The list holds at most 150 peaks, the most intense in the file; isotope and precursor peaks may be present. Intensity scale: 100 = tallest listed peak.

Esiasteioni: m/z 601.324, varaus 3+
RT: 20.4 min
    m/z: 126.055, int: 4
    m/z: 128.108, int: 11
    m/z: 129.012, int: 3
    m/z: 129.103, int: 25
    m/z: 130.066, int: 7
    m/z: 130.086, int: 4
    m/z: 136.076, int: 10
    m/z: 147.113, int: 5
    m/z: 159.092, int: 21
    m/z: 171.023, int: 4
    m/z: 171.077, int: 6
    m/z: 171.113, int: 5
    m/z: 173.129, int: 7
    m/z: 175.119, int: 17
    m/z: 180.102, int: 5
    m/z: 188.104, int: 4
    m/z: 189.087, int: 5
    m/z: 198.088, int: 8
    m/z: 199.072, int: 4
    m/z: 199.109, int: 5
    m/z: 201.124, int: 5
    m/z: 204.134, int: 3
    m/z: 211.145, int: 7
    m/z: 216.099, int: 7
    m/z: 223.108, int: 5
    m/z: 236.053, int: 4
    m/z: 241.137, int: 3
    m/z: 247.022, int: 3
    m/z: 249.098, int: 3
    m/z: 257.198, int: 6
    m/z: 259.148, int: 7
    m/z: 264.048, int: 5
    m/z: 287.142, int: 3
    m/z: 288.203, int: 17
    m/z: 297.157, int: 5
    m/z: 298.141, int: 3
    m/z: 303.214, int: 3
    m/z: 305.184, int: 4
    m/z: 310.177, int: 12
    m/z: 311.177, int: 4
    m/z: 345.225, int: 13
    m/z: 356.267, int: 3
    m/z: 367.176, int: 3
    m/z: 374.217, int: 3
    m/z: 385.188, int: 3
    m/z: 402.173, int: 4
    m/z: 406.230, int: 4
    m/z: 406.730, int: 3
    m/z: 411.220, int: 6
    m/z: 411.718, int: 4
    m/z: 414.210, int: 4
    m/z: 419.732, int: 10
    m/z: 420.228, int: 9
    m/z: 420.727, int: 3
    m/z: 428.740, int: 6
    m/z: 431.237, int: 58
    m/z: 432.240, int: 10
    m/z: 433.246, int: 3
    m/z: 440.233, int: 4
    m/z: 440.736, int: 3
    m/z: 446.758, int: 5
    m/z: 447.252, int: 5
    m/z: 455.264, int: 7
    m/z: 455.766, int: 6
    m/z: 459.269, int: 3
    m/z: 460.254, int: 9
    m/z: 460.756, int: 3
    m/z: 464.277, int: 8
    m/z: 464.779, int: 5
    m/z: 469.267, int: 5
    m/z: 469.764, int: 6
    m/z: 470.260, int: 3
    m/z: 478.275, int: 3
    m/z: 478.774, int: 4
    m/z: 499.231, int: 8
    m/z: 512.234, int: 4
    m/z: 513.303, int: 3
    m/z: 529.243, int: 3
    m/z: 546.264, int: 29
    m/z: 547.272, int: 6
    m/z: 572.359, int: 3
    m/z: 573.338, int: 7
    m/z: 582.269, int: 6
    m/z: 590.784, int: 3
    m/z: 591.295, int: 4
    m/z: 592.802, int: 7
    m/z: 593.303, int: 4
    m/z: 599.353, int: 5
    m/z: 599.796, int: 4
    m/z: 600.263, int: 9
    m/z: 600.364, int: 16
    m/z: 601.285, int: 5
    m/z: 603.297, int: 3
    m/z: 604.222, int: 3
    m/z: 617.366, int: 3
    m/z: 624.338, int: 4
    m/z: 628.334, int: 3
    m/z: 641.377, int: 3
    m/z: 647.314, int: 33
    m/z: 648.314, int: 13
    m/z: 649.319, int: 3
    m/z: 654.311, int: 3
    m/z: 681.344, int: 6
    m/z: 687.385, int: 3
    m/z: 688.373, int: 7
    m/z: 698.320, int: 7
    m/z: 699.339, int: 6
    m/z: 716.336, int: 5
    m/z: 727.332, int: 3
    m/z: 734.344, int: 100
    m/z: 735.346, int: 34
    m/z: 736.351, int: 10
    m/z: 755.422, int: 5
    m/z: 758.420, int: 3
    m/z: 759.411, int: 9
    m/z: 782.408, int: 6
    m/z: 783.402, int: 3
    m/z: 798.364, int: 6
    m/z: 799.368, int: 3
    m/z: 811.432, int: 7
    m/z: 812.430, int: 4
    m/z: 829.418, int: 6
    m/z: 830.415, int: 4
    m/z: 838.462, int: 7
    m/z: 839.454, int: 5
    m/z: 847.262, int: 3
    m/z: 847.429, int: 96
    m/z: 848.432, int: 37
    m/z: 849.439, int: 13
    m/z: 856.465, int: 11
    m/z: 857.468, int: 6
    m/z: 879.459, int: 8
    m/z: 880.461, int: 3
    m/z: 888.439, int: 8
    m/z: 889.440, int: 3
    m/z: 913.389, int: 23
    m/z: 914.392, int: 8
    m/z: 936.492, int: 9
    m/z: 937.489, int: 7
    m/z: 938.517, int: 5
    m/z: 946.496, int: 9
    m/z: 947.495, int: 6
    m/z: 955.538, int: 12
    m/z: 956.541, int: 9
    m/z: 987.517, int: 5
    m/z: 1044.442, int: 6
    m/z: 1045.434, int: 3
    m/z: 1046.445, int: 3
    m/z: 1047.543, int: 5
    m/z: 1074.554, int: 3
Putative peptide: KKPTWNTVLSTDGQAR
P(correct): 0.99
Lower-ranked matches: none found
Mods: none; Molecular formula: C78H128N24O25; Matched intensity: 59%; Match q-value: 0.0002; Protein match: Hemolectin (Hml, Q9U5D0); Organism: Drosophila melanogaster; Observed mass: 1800.950 Da
Peaks accounted for:
175.119 → y1 +R
374.217 → y3 +QA
431.237 → y4 +G
546.264 → y5 +D
647.314 → y6 +T
734.344 → y7 +S
847.429 → y8 +L
946.496 → y9 +V
1047.543 → y10 +T
257.198 → b2 +KK
129.103 → b2^2+
641.377 → b5 +PTW
755.422 → b6 +N
856.465 → b7 +T
428.740 → b7^2+
955.538 → b8 +V
478.275 → b8^2+
414.210 → y4-NH3
529.243 → y5-NH3
716.336 → y7-H2O
829.418 → y8-H2O
838.462 → b7-H2O
419.732 → b7-H2O^2+
420.228 → b7-NH3^2+
938.517 → b8-NH3
469.267 → b8-H2O^2+
469.764 → b8-NH3^2+
171.077 → int(ST-H2O)
171.113 → int(PT-CO)
173.129 → int(TV-CO)
188.104 → int(NT-CO)
189.087 → int(ST)
198.088 → int(NT-H2O)
199.109 → int(PT)
201.124 → int(TV)
216.099 → int(NT)
367.176 → int(PTW-H2O)
385.188 → int(PTW)
499.231 → int(PTWN)
159.092 → imm. W
420.727 → b7-NH3^2+ iso1
432.240 → y4 iso1
433.246 → y4 iso2
478.774 → b8^2+ iso1
547.272 → y5 iso1
648.314 → y6 iso1
649.319 → y6 iso2
735.346 → y7 iso1
736.351 → y7 iso2
830.415 → y8-H2O iso1
848.432 → y8 iso1
849.439 → y8 iso2
857.468 → b7 iso1
947.495 → y9 iso1
956.541 → b8 iso1

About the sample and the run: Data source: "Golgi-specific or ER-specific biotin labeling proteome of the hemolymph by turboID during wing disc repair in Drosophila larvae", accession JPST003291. The sample was prepared from Drosophila melanogaster. Recorded for this sample: material: larval hemolymph; genotype: fat body Mgat2-V5-TurboID (Golgi-targeted); treatment: wing disc ablation. Cleaved with trypsin. These are HCD spectra acquired on Q Exactive.